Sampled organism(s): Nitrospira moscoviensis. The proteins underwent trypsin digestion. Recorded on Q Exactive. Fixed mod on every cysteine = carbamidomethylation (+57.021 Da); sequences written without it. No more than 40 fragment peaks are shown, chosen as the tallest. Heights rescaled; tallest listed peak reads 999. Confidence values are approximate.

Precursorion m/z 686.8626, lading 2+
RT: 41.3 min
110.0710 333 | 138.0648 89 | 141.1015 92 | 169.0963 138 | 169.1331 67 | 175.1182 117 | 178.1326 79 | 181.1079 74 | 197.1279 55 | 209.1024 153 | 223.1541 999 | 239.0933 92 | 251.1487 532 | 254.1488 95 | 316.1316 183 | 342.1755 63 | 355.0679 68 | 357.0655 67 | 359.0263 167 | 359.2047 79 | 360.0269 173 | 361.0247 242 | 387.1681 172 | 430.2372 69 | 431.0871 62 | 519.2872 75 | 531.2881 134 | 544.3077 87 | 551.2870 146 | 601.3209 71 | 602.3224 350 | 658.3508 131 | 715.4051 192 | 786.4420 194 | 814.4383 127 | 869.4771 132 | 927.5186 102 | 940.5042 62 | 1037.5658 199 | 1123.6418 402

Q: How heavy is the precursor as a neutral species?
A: Result 1371.711 Da; calc: (m/z − 1.00728) × 2.

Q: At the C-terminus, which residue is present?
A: Arginine, written R.

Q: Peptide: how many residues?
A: 14 residues.

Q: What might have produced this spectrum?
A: ASLPAM[Oxidation]AIATAPSR
Reliability: near certain

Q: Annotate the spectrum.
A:
y1	175.1182
b3-H2O	254.1488
PAM[Oxidation] internal	316.1316
y3-NH3	342.1755
y3	359.2047
PAM[Oxidation]A internal	387.1681
y4	430.2372
y11-CH4SO^2	519.2872
y5	531.2881
y11^2	551.2870
y6	602.3224
y7	715.4051
y8	786.4420
y9-CH4SO	869.4771
y11-CH4SO	1037.5658
Looks chimeric with: HIPVIGVGGPVGSGK/2 at m/z 687.39, with b2 251.1487, y6 544.3077, y8 658.3508, y10 814.4383, y11 927.5186, y13 1123.6418